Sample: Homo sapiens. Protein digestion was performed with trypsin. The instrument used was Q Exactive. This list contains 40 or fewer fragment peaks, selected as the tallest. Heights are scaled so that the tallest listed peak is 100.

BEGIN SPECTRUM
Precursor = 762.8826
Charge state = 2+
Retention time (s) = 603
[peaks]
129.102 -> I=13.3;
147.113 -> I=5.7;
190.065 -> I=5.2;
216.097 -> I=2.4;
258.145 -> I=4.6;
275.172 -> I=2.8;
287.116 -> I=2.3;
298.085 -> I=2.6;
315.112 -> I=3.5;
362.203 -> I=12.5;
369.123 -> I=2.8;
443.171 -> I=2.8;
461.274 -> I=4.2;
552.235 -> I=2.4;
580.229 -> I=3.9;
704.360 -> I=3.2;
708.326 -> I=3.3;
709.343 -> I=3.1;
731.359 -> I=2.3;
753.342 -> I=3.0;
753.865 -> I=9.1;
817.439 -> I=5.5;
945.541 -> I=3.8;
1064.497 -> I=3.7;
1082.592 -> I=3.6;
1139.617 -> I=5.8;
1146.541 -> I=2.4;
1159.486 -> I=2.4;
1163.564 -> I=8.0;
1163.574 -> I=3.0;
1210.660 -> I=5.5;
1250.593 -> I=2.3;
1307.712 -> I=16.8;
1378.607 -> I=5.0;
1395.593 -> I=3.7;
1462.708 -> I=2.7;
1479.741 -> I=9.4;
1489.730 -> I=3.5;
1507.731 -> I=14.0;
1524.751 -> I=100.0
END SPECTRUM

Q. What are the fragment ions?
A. {"129.102": "y1-H2O", "147.113": "y1", "190.065": "a1", "216.097": "int(SQ)", "258.145": "y2-NH3", "275.172": "y2", "287.116": "a2", "315.112": "b2", "362.203": "y3", "443.171": "b4", "461.274": "y4", "552.235": "a5", "580.229": "b5", "704.360": "y6", "708.326": "b6", "817.439": "y7", "945.541": "y8", "1064.497": "b9", "1082.592": "y9", "1139.617": "y10", "1146.541": "b10-NH3", "1163.564": "b10", "1210.660": "y11", "1250.593": "b11", "1307.712": "y12", "1524.751": "precursor"}

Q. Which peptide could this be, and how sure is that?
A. (+57.02)-C(+57.02)PAGHKLNEVSQK
Assignment confidence: 0.90
Runners-up: none

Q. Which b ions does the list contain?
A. b2, b4, b5, b6, b9, b10 and b11.

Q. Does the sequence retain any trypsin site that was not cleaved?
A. Count: 1. Location: after K6.

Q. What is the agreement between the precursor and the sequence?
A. Taking 762.8830 as the calculated m/z, the error equals -0.5 ppm.

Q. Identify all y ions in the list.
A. y1, y2, y3, y4, y6, y7, y8, y9, y10, y11 and y12.